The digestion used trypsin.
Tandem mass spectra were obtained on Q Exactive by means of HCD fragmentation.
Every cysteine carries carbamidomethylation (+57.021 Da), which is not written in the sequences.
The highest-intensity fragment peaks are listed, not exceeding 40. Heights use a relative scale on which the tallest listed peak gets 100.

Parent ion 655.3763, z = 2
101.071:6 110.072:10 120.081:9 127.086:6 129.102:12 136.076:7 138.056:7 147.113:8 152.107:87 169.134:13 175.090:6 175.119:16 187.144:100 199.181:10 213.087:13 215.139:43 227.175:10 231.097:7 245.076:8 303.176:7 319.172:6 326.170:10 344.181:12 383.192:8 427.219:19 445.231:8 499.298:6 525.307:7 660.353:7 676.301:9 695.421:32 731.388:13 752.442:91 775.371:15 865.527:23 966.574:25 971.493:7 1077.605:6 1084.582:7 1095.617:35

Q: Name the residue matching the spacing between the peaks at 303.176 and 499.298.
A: The spacing comes out at 196.122. That corresponds to lysine (K) with crotonylation, residue mass 196.121.

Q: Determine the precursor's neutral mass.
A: Computed: 1308.738 Da. Method: (m/z − 1.00728) × 2.

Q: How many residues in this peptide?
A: A total of 12 residues.

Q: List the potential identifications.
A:
1. TIETIGPVK(cr)GAR (99%)

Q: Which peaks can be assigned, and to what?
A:
175.119	y1
187.144	a2
213.087	internal ET-H2O
215.139	b2
231.097	internal ET
303.176	y3
326.170	b3-H2O
344.181	b3
427.219	b4-H2O
445.231	b4
499.298	y4
695.421	y6
752.442	y7
865.527	y8
966.574	y9
1077.605	y10-H2O
1095.617	y10

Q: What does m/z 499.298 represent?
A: m/z 499.298 is labelled y4, which refers to the last 4 residues (KGAR), charge 1+.

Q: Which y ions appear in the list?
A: y1, y3, y4, y6, y7, y8, y9 and y10.

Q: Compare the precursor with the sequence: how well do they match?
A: The error is -1.6 ppm, given a calculated m/z of 655.3774.